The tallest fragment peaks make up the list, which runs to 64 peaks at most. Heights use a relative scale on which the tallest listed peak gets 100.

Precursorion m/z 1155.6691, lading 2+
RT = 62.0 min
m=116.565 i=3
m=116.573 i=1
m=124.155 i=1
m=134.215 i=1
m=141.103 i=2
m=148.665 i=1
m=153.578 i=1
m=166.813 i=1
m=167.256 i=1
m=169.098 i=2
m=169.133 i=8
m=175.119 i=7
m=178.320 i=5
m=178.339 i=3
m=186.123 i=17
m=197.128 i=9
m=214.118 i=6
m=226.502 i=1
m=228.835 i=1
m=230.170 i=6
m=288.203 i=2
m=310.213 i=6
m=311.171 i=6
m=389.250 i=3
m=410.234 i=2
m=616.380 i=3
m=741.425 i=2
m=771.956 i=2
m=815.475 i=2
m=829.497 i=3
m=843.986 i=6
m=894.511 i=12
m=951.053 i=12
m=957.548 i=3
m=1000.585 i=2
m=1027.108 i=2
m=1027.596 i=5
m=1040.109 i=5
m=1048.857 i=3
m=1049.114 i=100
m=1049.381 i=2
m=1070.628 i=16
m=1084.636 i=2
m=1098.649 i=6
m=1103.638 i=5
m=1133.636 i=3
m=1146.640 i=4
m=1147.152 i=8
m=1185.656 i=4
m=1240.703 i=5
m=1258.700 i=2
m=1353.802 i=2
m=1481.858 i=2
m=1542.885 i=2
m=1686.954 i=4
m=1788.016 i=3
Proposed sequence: NVPVITGSK(tmt)DLQNVNITLR
Conf.: 0.99
Modifications: a TMT 6/10/11-plex tag on K9
Molecular formula: C98[13C]4H177N28[15N]O31
Calculated mass: 2309.3270 Da
Mass error: -1.4 ppm
Bond coverage: 16 of 18
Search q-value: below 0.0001
Source protein: Prohibitin 1 (PHB1, P35232)
Taxon: Homo sapiens
Neutral mass: 2309.324 Da
Marked peaks: int VP-CO = 169.133 | y1 = 175.119 | a2 = 186.123 | int VP = 197.128 | b2 = 214.118 | whole tag = 230.170 | y2 = 288.203 | int PVI = 310.213 | b3 = 311.171 | y3 = 389.250 | b4 = 410.234 | y5 = 616.380 | b12 2+ = 741.425 | y11 2+ = 771.956 | y12 2+ = 815.475 | y7 = 829.497 | y13 2+ = 843.986 | y14 2+ = 894.511 | y15 2+ = 951.053 | y8 = 957.548 | y16 2+ = 1000.585 | y17-H2O 2+ = 1040.109 | y17 2+ = 1049.114 | y9 = 1070.628 | y18 2+ = 1098.649 | precursor-NH3 2+ = 1147.152 | y10 = 1185.656 | b10 = 1240.703 | b11 = 1353.802 | b12 = 1481.858 | y13 = 1686.954 | y14 = 1788.016

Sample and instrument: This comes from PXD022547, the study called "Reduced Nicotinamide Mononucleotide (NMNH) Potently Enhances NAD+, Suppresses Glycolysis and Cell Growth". The material is from Homo sapiens. The sample: material: cultured cells. Enzyme used for proteolysis: trypsin. Fragment spectra were generated by HCD and measured on Orbitrap Fusion Lumos.